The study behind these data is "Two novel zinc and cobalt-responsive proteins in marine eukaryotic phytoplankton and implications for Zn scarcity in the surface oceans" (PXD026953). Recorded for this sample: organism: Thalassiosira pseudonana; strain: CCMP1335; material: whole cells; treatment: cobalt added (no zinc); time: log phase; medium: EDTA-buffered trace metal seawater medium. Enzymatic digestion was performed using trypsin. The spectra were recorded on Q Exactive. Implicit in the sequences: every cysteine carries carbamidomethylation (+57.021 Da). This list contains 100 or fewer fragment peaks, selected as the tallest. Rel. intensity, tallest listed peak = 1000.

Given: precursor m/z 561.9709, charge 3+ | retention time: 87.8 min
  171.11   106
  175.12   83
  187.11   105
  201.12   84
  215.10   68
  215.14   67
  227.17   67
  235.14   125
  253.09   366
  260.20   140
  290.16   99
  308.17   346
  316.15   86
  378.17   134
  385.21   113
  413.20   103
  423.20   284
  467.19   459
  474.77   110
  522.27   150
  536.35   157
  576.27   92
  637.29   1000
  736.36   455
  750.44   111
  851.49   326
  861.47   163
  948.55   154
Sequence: GIHDVDVPTDVYLLK (0.99)
PTMs: none | Matched intensity: 89% | Cleavages seen: 10 of 14 | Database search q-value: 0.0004 | Protein: Uncharacterized protein (THAPSDRAFT_4385, B8BZ49) | Protein positions: 279-293 | Measured neutral mass: 1682.891 Da | Residues whose order the peaks leave open: G1-I2, D10-V11, Y12-L13, L14-K15
Marked peaks: 260.20 -> y2+, 536.35 -> y4+, 750.44 -> y6+, 851.49 -> y7+, 948.55 -> y8+, 474.77 -> y8++, 171.11 -> b2+, 308.17 -> b3+, 423.20 -> b4+, 522.27 -> b5+, 637.29 -> b6+, 736.36 -> b7+, 290.16 -> b3-H2O+, 187.11 -> internal DV-CO, 215.10 -> internal DV, 227.17 -> internal LL, 253.09 -> internal HD, 316.15 -> internal TDV, 378.17 -> internal DVY, 413.20 -> internal DVPT, 467.19 -> internal HDVD, 576.27 -> internal PTDVY